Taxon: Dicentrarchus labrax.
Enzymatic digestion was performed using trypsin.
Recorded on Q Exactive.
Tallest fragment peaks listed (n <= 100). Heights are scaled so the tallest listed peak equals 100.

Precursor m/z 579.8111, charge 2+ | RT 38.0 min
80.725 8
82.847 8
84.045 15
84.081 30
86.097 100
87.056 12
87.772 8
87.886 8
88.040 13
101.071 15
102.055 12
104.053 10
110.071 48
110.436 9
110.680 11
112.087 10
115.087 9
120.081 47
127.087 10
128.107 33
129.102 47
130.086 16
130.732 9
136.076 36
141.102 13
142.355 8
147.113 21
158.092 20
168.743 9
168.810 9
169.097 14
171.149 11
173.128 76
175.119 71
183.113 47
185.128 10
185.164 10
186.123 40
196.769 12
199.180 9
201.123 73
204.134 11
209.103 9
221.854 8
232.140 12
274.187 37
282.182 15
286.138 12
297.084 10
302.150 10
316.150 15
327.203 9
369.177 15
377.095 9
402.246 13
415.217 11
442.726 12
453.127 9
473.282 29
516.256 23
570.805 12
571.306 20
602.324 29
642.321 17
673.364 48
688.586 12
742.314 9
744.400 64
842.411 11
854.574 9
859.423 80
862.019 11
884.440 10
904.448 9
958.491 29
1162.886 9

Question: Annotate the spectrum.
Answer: 84.05 [Imm-E-H2O]; 88.04 [Imm-D]; 101.07 [Imm-Q]; 102.06 [Imm-E]; 112.09 [Imm-R-NH3]; 158.09 [y1-NH3]; 173.13 [a2]; 175.12 [y1]; 183.11 [b2-H2O]; 201.12 [b2]; 282.18 [b3-H2O]; 286.14 [internal-VDA]; 316.15 [internal-TVD]; 402.25 [y3]; 415.22 [b4]; 473.28 [y4]; 570.81 [p-H2O 2+]; 602.32 [y5]; 673.36 [y6]; 744.40 [y7]; 859.42 [y8]; 958.49 [y9]

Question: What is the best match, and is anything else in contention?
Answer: VTVDAAEAVQR
Chance of being right: 0.99